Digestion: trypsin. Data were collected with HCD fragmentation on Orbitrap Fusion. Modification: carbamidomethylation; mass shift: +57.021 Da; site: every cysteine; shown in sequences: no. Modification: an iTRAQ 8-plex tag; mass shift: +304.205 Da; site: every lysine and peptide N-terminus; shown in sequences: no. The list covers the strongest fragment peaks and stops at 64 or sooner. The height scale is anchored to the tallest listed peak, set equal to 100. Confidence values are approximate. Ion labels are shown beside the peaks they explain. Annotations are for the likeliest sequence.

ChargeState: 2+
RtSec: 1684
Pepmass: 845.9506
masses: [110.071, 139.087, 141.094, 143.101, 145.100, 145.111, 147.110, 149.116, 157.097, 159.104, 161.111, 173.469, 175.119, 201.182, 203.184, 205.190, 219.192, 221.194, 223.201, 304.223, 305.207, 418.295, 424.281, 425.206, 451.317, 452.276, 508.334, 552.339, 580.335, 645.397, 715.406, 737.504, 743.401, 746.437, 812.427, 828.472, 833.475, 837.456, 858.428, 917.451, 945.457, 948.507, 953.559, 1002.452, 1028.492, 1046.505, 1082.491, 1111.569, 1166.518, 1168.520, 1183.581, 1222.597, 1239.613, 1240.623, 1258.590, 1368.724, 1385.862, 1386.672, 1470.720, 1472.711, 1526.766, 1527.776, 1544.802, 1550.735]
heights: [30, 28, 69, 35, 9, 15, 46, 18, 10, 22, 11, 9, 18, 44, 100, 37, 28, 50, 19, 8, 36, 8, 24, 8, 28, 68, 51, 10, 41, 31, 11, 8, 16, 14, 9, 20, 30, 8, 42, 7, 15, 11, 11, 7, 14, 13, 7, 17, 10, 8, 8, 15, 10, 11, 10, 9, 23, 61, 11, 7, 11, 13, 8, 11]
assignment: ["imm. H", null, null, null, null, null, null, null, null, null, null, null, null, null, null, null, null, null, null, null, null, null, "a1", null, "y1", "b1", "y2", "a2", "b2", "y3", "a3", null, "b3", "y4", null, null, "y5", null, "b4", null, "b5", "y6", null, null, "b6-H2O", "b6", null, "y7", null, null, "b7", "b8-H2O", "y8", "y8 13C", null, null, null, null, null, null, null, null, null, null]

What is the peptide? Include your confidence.
1. FQYDSTHGK: 99%

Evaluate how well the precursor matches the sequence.
Calc. m/z 845.9541, error -4.1 ppm.

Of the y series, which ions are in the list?
y1, y2, y3, y4, y5, y6, y7 and y8.

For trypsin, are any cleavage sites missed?
No missed sites.